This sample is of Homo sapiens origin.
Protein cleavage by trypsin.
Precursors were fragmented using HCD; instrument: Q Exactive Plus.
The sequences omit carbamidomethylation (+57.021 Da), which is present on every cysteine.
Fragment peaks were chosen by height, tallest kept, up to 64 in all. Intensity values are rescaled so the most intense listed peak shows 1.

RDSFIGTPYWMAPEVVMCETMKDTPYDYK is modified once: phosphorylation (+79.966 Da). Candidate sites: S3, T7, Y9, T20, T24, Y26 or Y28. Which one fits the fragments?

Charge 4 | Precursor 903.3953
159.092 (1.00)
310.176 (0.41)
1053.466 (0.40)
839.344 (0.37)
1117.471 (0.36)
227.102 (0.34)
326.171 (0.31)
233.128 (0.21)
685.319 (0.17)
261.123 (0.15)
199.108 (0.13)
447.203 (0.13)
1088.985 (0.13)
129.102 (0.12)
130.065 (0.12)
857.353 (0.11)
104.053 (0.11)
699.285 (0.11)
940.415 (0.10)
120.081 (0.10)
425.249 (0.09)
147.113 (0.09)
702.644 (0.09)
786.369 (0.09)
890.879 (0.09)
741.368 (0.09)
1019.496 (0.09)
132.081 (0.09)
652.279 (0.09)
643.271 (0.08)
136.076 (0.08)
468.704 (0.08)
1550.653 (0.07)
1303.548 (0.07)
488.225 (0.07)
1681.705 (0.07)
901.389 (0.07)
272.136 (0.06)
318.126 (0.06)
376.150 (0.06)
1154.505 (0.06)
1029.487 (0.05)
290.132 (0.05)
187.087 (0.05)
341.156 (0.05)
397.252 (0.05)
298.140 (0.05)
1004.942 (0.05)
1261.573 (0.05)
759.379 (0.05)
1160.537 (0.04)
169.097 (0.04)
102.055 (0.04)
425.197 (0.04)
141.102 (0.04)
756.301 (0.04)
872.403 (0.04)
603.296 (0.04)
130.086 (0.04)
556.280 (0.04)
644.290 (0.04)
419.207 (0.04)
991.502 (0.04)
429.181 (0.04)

b(5) at 699.285 and b(6) at 756.301 can be explained by S3 but not by T7. The modification must be on S3, not on Y9, to fit b(7)^2+ at 429.181, b(5) at 699.285 and b(6) at 756.301. Localization to S3 is in line with y(17)^2+ at 1053.466, y(18)^2+ at 1088.985 and b(9) at 1117.471; localization to T20 is not. The position is S3, as in RDS[+79.9663]FIGTPYWMAPEVVMCETMKDTPYDYK.

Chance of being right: 99%
Ions assigned: E immonium at 102.055, M immonium at 104.053, F immonium at 120.081, y(1)-H2O at 129.102, y(1)-NH3 at 130.086, Y immonium at 136.076, int(AP-CO) at 141.102, y(1) at 147.113, W immonium at 159.092, int(AP) at 169.097, int(TP) at 199.108, int(PE) at 227.102, int(PY-CO) at 233.128, int(PY) at 261.123, b(2) at 272.136, int(WM-CO) at 290.132, int(APE) at 298.140, y(2) at 310.176, int(WM) at 318.126, int(PEV) at 326.171, b(3)-H3PO4 at 341.156, int(PYD) at 376.150, y(3) at 425.197, b(7)^2+ at 429.181, int(PYW) at 447.203, b(8)-H2O^2+ at 468.704, b(4)-H3PO4 at 488.225, int(PEVVM) at 556.280, b(10)-H3PO4^2+ at 603.296, b(10)-H2O^2+ at 643.271, b(10)^2+ at 652.279, y(5) at 685.319, b(5) at 699.285, y(17)^3+ at 702.644, b(6) at 756.301, b(7)-H3PO4 at 759.379, y(6) at 786.369, b(7)-H2O at 839.344, b(7) at 857.353, y(14)^2+ at 890.879, y(7) at 901.389, y(15)^2+ at 940.415, y(16)^2+ at 1004.942, b(9)-H3PO4 at 1019.496, y(8) at 1029.487, y(17)^2+ at 1053.466, y(18)^2+ at 1088.985, b(9) at 1117.471, y(19)^2+ at 1154.505, y(9) at 1160.537, y(10) at 1261.573, b(10) at 1303.548, y(12) at 1550.653, y(13) at 1681.705